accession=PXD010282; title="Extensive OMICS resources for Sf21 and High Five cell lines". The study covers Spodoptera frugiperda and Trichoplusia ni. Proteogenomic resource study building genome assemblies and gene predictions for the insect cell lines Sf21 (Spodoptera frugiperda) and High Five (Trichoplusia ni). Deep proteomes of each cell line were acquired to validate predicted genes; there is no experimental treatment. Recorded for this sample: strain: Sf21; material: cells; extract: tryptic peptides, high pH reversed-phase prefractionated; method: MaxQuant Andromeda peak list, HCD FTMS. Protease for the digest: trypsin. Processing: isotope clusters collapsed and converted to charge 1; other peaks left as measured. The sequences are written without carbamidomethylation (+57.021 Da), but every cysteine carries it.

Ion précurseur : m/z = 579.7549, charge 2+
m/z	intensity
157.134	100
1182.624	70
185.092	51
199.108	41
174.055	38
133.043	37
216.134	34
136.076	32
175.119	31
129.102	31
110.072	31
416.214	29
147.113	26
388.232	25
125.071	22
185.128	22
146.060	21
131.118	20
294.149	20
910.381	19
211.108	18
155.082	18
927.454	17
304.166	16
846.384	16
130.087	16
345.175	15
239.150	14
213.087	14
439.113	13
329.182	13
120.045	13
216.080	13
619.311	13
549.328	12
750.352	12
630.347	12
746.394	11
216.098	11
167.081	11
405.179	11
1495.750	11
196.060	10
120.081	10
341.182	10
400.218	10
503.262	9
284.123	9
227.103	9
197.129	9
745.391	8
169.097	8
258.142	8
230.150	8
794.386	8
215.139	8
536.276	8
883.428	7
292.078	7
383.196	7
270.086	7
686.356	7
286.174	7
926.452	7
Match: AICM(+15.99)MIEM(+15.99)K
Estimated confidence: about even, 55%
Alternatives: AICMM(+15.99)IEM(+15.99)K, about even, 40%
Fragment matches, assuming the first:
m/z 129.102: y(1)-H2O+
m/z 130.087: y(1)-NH3+
m/z 133.043: C(cam) immonium
m/z 147.113: y(1)+
m/z 157.134: a(2)+
m/z 185.128: b(2)+
m/z 230.150: y(2)-CH4SO+
m/z 294.149: y(2)+
m/z 405.179: y(3)-H2O+
m/z 536.276: y(4)+
m/z 750.352: y(6)-CH4SO+
m/z 910.381: y(7)-CH4SO+